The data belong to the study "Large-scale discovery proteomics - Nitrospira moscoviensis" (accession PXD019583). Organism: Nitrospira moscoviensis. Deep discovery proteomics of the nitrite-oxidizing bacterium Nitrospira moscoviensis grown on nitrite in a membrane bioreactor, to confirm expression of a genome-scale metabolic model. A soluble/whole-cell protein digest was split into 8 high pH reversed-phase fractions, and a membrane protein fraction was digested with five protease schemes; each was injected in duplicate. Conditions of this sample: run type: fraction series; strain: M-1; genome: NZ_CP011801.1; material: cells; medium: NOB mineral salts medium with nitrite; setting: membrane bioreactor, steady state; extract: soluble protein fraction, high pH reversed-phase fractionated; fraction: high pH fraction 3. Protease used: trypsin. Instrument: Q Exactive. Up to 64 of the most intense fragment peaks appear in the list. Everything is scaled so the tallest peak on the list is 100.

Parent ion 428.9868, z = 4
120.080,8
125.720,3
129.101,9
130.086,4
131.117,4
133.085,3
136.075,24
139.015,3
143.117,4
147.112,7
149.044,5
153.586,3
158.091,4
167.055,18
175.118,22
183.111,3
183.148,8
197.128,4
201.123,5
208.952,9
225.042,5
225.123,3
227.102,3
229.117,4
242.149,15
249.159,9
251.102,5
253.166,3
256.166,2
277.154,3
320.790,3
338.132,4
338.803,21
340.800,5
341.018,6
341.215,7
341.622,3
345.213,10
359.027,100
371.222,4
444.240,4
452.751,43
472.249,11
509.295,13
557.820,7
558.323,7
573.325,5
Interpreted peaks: 175.12 = y1 +R | 472.25 = y4 +PAE | 371.22 = y6^2+ +IR | 452.75 = y7^2+ +Y | 509.30 = y8^2+ +I | 557.82 = y9^2+ +P | 242.15 = b2 +IQ | 341.22 = b3 +V | 158.09 = y1-NH3 | 444.24 = y7-NH3^2+ | 225.12 = b2-NH3 | 136.08 = imm(Y) | 558.32 = y9^2+ iso1
Best match: IQVEEPIYIRPAER
Reliability: near certain
PTMs: none | Chemical formula: C77H125N21O23 | Theoretical neutral mass: 1711.9257 Da | Mass error: -4.4 ppm | Intensity explained: 36% | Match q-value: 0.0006 | Neutral mass: 1711.918 Da | Order not fixed by the main ion series: I1-Q2, I9-R10, P11-E13